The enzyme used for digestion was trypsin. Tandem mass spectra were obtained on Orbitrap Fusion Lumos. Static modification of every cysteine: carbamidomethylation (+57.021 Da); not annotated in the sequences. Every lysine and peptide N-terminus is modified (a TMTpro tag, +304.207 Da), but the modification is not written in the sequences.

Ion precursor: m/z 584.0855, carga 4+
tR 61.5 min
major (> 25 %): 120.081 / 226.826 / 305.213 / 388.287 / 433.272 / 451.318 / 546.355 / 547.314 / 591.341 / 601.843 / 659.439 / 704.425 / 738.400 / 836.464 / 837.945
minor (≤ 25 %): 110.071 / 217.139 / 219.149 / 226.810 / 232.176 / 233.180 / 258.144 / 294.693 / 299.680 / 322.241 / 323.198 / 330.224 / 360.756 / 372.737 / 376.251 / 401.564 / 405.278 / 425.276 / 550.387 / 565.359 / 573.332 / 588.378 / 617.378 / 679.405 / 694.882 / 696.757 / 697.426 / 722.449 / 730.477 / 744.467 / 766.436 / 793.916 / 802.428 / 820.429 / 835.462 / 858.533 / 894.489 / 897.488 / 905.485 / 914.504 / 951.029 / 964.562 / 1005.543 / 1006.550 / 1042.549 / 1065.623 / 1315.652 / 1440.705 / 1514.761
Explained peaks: 451.318 (y1 +K) | 360.756 (y3^2 +IR) | 425.276 (y4^2 +E) | 1065.623 (y6 +TD) | 601.843 (y7^2 +H) | 401.564 (y7^3) | 694.882 (y8^2 +W) | 738.400 (y9^2 +S) | 802.428 (y10^2 +Q) | 837.945 (y11^2 +A) | 894.489 (y12^2 +I) | 951.029 (y13^2 +L) | 433.272 (b1 +Q) | 546.355 (b2 +L) | 659.439 (b3 +I) | 730.477 (b4 +A) | 858.533 (b5 +Q) | 793.916 (y10-NH3^2) | 405.278 (a1) | 110.071 (imm(H)) | 305.213 (intact tag)
Suggested sequence: QLIAQSWHTDEIRK, probability 99%
Modified residues: only the fixed ones | Precursor mass error: -0.8 ppm | Share of listed intensity explained: 42% | Cleavages seen: 11 of 13 | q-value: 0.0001 | Neutral mass: 2332.313 Da | Order not fixed by the main ion series: T9-D10, I12-R13
Further peaks fit a co-eluting peptide: AGGTIMFSNNK, 3+, precursor 583.33. Ions: 565.359 (y2) | 591.341 (b4) | 679.405 (y3) | 704.425 (b5) | 766.436 (y4) | 835.462 (b6)